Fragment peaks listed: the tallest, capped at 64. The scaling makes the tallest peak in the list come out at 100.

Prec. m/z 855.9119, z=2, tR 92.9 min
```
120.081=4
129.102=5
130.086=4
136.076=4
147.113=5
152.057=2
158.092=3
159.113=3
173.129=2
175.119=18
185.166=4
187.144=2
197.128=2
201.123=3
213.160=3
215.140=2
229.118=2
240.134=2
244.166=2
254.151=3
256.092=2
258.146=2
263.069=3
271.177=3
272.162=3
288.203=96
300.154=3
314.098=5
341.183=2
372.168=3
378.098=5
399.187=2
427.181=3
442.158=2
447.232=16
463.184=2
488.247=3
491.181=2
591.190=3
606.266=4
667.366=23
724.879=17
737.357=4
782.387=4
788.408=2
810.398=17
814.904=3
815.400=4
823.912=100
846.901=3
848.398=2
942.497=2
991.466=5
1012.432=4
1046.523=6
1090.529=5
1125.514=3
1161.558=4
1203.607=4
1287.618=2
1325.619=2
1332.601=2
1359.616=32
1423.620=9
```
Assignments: 175.119 = y1, 288.203 = y2, 737.357 = y6, 447.232 = y7^2+, 667.366 = y11^2+, 724.879 = y12^2+, 782.387 = y13^2+, 263.069 = b2, 378.098 = b3, 491.181 = b4, 1423.620 = b12, 158.092 = y1-NH3, 271.177 = y2-NH3, 991.466 = y8-NH3, 1090.529 = y9-NH3, 1203.607 = y10-NH3, 314.098 = b3-CH4SO, 427.181 = b4-CH4SO, 1359.616 = b12-CH4SO, 463.184 = a4, 823.912 = precursor-CH4SO^2+, 846.901 = precursor-H2O^2+, 185.166 = int LV-CO, 201.123 = int DI-CO, 213.160 = int LV, 229.118 = int DI, 136.076 = immonium Y
Interpretation: M(+15.99)DDILVDRYGNDLR (99%)
PTMs: oxidation on M1
Elemental formula: C71H115N21O26S
Explained intensity: 76%
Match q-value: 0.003
Measured neutral mass: 1709.809 Da
Residues whose order the peaks leave open: L5-D7, Y9-D12

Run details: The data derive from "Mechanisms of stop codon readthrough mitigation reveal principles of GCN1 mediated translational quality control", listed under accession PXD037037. Species listed for the study: Caenorhabditis elegans and Homo sapiens. Digestion was done with trypsin. Acquired on Q Exactive HF with HCD.